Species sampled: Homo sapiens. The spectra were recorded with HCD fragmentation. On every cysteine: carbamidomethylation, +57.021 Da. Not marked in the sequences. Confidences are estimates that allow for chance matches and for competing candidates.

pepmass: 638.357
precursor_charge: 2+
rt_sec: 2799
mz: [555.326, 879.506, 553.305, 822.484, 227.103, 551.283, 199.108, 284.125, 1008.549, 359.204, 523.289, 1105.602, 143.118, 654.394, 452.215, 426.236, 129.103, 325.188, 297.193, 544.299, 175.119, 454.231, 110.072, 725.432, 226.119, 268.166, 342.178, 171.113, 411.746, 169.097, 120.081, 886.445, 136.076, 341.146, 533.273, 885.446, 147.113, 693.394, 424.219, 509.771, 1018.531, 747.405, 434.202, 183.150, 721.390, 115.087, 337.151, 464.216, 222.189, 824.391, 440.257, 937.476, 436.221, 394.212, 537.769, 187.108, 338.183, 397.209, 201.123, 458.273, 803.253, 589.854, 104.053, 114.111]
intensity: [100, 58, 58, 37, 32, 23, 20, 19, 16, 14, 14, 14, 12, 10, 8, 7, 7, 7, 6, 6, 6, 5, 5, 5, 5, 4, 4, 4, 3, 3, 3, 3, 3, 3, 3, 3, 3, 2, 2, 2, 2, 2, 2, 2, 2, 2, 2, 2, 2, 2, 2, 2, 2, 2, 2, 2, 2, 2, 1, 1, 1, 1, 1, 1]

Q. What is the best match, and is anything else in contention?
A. GLPEGPAVPVPSR
Confidence: firm

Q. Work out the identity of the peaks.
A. 175.119 -> y1; 359.204 -> y3; 458.273 -> y4; 555.326 -> y5; 654.394 -> y6; 725.432 -> y7; 822.484 -> y8; 411.746 -> y8++; 879.506 -> y9; 440.257 -> y9++; 1008.549 -> y10; 1105.602 -> y11; 553.305 -> y11++; 171.113 -> b2; 268.166 -> b3; 397.209 -> b4; 454.231 -> b5; 551.283 -> b6; 721.390 -> b8; 342.178 -> y3-NH3; 544.299 -> y11-H2O++; 436.221 -> b5-H2O; 533.273 -> b6-H2O; 143.118 -> a2; 426.236 -> a5; 523.289 -> a6; 693.394 -> a8; 169.097 -> int PA; 199.108 -> int PE-CO; 226.119 -> int GPA; 227.103 -> int PE; 284.125 -> int PEG; 325.188 -> int GPAV; 452.215 -> int PEGPA

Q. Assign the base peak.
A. The m/z 555.326 peak is y5, meaning the last 5 residues (PVPSR), charge 1+.

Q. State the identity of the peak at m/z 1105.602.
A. Assignment for m/z 1105.602: y11, i.e. the last 11 residues (PEGPAVPVPSR), charge 1+.

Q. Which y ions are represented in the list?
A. y1, y3, y4, y5, y6, y7, y8, y9, y10 and y11.

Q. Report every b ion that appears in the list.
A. b2, b3, b4, b5, b6 and b8.